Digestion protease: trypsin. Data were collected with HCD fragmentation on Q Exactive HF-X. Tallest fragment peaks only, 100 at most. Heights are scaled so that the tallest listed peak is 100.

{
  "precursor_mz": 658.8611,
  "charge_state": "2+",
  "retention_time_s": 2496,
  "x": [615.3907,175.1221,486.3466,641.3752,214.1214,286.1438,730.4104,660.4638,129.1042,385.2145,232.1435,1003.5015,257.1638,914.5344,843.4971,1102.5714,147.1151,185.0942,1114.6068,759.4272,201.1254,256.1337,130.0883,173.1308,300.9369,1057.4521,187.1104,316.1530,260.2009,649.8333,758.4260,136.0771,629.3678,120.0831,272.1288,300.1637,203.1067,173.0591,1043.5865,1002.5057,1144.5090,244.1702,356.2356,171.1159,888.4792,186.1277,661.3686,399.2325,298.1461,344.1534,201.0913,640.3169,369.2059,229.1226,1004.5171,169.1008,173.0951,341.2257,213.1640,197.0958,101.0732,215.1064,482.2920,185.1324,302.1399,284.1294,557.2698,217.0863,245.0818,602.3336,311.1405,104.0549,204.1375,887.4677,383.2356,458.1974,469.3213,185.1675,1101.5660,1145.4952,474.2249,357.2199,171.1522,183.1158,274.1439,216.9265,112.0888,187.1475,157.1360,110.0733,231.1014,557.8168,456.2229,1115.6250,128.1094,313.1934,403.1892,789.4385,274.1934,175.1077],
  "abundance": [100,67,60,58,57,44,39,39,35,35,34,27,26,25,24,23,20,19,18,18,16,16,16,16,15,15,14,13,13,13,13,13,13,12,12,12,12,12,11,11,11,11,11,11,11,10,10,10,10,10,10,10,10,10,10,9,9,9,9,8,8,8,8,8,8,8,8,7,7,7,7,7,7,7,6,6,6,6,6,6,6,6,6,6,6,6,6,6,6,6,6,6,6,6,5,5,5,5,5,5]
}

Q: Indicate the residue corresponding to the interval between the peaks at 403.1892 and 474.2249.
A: The step is 71.0357; alanine (A) has residue mass 71.0371 and matches it.

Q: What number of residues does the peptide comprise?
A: Number of residues: 12.

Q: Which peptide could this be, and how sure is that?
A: TTAEAITFIHGR [firm]

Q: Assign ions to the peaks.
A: 110.07 (H immonium); 112.09 (R-NH3 immonium); 120.08 (F immonium); 175.11 (a2); 175.12 (y1); 185.09 (b2-H2O); 203.11 (b2); 232.14 (y2); 256.13 (b3-H2O); 272.13 (internal-AEA); 274.14 (b3); 284.13 (internal-TAE-H2O); 302.14 (internal-TAE); 369.21 (y3); 385.21 (internal-AEAI); 403.19 (b4); 456.22 (b5-H2O); 474.22 (b5); 482.29 (y4); 557.82 (y10^2); 629.37 (y5); 730.41 (y6); 843.50 (y7); 914.53 (y8); 1043.59 (y9); 1114.61 (y10)

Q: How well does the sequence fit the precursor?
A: Error +14.6 ppm vs. calculated m/z 658.8515.

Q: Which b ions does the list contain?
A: b2, b3, b4 and b5.